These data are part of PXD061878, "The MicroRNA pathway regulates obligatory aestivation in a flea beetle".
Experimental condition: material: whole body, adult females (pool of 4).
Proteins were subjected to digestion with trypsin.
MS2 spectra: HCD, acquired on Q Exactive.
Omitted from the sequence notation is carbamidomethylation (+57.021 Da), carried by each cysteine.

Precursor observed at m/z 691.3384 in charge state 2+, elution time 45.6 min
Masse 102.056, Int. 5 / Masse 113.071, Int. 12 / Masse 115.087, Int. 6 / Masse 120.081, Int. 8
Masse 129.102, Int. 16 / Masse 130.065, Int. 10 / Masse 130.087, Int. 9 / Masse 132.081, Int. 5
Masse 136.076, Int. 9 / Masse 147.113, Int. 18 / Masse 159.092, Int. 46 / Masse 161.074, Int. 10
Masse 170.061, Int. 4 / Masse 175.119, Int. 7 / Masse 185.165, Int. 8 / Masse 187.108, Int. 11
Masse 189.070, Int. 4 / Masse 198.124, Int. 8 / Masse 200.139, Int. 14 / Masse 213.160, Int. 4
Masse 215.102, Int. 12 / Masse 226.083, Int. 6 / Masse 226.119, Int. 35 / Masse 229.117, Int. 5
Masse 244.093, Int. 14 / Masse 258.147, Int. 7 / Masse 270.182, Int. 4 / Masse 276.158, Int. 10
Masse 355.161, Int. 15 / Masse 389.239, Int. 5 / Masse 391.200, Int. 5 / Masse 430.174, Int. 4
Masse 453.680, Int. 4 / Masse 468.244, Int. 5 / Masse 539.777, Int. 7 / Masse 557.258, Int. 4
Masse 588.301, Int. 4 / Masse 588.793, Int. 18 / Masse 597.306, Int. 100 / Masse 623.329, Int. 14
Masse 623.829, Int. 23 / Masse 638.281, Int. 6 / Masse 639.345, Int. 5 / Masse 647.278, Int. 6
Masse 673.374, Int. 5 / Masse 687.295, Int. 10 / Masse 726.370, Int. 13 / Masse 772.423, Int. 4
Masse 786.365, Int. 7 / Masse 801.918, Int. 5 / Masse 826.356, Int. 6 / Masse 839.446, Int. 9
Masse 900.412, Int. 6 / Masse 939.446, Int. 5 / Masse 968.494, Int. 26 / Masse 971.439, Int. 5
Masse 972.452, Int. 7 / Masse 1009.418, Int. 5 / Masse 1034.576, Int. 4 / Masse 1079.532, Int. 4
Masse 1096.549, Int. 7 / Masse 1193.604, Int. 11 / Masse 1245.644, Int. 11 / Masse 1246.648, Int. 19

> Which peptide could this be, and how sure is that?
GMPQELSSYIEK, near certain, 99%

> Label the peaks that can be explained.
597.306 y10^2, 968.494 y8, 588.793 y10-NH3^2, 147.113 y1, 129.102 y1-H2O, 355.161 PQE internal, 726.370 y6, 1193.604 y10, 161.074 a2, 276.158 y2, 839.446 y7, 130.087 y1-NH3, 136.076 immonium Y, 1096.549 y9, 258.147 y2-H2O, 539.777 y9-H2O^2, 389.239 y3, 468.244 PQEL internal, 639.345 y5, 102.056 immonium E, 588.301 y10-H2O^2, 189.070 b2, 1079.532 y9-NH3

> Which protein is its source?
Uncharacterized protein (PSYICH_LOCUS640, A0A9P0CCU9), residues 208 to 219.

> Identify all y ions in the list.
y1, y2, y3, y5, y6, y7, y8, y9 and y10.

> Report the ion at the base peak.
The ion at m/z 597.306 is y10^2, corresponding to the last 10 residues (PQELSSYIEK), charge 2+.